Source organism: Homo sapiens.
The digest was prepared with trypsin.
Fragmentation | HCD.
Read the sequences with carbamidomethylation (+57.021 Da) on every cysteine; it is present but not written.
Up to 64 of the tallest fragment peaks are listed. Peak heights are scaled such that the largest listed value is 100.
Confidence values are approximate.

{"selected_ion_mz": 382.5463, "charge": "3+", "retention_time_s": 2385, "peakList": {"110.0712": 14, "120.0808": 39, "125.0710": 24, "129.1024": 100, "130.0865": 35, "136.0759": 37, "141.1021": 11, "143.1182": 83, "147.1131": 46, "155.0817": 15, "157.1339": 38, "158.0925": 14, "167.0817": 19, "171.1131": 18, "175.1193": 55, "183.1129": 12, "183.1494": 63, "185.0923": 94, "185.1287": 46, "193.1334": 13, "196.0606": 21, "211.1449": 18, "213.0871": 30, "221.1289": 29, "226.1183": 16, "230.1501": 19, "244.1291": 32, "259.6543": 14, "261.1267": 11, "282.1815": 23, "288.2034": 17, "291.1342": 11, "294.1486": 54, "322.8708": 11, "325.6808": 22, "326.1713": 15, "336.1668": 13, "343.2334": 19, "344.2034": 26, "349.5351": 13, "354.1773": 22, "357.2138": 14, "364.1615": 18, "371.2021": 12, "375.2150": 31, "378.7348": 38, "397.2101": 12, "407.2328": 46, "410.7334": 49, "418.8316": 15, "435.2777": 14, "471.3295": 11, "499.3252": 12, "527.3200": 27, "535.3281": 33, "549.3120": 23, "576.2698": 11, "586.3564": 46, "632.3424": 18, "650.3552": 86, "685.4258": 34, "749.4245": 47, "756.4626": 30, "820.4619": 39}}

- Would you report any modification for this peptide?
  Yes, the peptide has oxidation on M9.

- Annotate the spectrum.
  147.1131 y1, 294.1486 y2, 407.2328 y3, 535.3281 y4, 650.3552 y5, 325.6808 y5^2, 749.4245 y6, 375.2150 y6^2, 820.4619 y7, 410.7334 y7^2, 344.2034 y9^3, 213.0871 b2, 326.1713 b3, 397.2101 b4, 129.1024 y1-H2O, 130.0865 y1-NH3, 230.1501 y2-CH4SO, 343.2334 y3-CH4SO, 471.3295 y4-CH4SO, 259.6543 y4-NH3^2, 586.3564 y5-CH4SO, 632.3424 y5-H2O, 685.4258 y6-CH4SO, 756.4626 y7-CH4SO, 378.7348 y7-CH4SO^2, 185.0923 a2, 282.1815 internal PLA, 357.2138 internal DKI

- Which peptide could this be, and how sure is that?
  DPLAVDKIM[Oxidation]K (prob. 99%)